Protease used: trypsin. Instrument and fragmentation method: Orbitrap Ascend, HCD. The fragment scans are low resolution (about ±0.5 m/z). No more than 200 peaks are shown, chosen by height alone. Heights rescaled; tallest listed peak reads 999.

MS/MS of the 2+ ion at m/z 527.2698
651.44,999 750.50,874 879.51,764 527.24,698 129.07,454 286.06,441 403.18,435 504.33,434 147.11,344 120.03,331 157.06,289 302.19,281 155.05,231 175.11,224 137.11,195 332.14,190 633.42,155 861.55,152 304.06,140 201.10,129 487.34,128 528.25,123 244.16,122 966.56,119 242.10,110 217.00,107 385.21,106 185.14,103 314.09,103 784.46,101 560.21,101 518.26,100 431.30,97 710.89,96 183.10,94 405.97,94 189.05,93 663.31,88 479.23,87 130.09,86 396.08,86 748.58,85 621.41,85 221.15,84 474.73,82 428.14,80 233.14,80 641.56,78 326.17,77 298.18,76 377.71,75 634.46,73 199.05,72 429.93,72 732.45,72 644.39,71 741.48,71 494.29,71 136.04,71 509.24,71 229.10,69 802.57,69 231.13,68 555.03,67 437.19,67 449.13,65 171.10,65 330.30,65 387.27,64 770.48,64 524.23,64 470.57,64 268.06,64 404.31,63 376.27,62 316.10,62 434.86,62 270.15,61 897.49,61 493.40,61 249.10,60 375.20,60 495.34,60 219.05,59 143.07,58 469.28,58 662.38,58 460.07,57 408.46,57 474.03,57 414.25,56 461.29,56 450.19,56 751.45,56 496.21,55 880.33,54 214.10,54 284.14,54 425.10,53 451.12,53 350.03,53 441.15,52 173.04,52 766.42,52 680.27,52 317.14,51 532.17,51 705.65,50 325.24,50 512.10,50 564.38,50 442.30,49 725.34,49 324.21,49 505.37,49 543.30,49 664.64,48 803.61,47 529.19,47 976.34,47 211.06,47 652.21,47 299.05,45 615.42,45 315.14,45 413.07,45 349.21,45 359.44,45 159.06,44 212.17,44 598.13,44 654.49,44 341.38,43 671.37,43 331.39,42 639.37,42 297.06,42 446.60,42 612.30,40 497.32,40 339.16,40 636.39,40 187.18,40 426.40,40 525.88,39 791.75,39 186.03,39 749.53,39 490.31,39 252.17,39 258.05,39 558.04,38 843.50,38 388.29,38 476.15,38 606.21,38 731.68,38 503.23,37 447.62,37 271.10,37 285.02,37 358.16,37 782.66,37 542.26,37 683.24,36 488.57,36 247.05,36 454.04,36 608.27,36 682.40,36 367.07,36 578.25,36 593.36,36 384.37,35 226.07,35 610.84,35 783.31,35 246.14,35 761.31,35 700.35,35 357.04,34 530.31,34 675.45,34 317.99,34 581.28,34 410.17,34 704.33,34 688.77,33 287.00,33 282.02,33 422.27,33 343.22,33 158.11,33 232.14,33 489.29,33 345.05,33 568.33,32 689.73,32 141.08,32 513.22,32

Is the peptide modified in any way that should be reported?
Yes, the following: a heavy SILAC label on K9.

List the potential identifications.
SSEVFTTFK(+8), probability 99%

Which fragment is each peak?
120.03 -> imm(F), 137.11 -> y1-H2O, 147.11 -> a2, 155.05 -> y1, 157.06 -> b2-H2O, 175.11 -> b2, 286.06 -> b3-H2O, 302.19 -> y2, 304.06 -> b3, 385.21 -> b4-H2O, 403.18 -> b4 or y3, 487.34 -> y4-NH3, 504.33 -> y4, 505.37 -> y4 13C, 518.26 -> parent-H2O++, 633.42 -> y5-H2O or b6-H2O, 651.44 -> y5, 750.50 -> y6, 751.45 -> y6 13C, 879.51 -> y7, 880.33 -> y7 13C, 966.56 -> y8

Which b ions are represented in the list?
b2 and b3.

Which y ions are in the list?
y1, y2, y4, y5, y6, y7 and y8.